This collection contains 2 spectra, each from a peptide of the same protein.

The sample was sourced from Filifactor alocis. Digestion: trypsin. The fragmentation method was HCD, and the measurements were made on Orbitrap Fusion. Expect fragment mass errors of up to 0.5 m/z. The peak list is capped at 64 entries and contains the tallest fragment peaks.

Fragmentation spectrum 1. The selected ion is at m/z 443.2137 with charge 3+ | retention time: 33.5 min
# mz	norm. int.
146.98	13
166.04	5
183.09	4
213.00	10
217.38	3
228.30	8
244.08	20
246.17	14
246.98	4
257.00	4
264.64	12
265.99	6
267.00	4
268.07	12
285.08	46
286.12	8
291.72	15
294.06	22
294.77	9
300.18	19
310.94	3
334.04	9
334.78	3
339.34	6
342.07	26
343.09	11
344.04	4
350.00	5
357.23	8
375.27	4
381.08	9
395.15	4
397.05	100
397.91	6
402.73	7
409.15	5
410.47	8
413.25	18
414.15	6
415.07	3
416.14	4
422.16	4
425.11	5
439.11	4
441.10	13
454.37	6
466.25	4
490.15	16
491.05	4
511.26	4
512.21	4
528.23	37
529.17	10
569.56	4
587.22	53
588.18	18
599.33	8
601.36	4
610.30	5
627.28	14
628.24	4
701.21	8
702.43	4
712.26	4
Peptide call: FHQDVNPDEVK [0.99]
Fragment assignments: y1 146.98, y2 246.17, b4(2+) 264.64, b2 285.08, y5(2+) 294.06, y3-H2O 357.23, y3 375.27, b3-H2O 395.15, b3 413.25, b3+i 414.15, y4 490.15, y4+i 491.05, b4 528.23, b4+i 529.17, y5 587.22, y5+i 588.18, b5 627.28, b5+i 628.24

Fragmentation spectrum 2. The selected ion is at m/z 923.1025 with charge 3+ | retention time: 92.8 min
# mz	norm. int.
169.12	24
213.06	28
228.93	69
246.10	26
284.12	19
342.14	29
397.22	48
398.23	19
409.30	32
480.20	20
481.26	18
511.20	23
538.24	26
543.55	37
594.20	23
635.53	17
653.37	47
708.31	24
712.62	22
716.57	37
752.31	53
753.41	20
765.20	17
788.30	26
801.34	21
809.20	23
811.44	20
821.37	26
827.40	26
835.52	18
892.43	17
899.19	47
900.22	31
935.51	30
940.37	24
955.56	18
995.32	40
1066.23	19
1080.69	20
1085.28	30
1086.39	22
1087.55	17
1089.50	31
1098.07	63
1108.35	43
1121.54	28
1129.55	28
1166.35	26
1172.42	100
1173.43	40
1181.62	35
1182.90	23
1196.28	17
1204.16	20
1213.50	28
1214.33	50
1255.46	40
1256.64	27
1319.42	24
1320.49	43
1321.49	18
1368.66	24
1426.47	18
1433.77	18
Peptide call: IDIPAPDVNTNGQIM[Oxidation]SWM[Oxidation]VDEYVK [0.99]
Fragment assignments: b2 228.93, y2 246.10, b3 342.14, y3 409.30, y4 538.24, y5 653.37, y6 752.31, y6+i 753.41, y13(2+) 809.20, b8 821.37, y7 899.19, y7+i 900.22, b9 935.51, y8 1085.28, y8+i 1086.39, y19(2+) 1129.55, y9 1172.42, y9+i 1173.43, y21(2+) 1213.50, y10 1319.42

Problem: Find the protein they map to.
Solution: Glutamate dehydrogenase (gluD, D6GU59).

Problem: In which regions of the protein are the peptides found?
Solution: FHQDVNPDEVK (75-85), IDIPAPDVNTNGQIMSWMVDEYVK (140-163).

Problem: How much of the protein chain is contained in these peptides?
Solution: The peptides include 35 of the 423 residues of the protein (8%).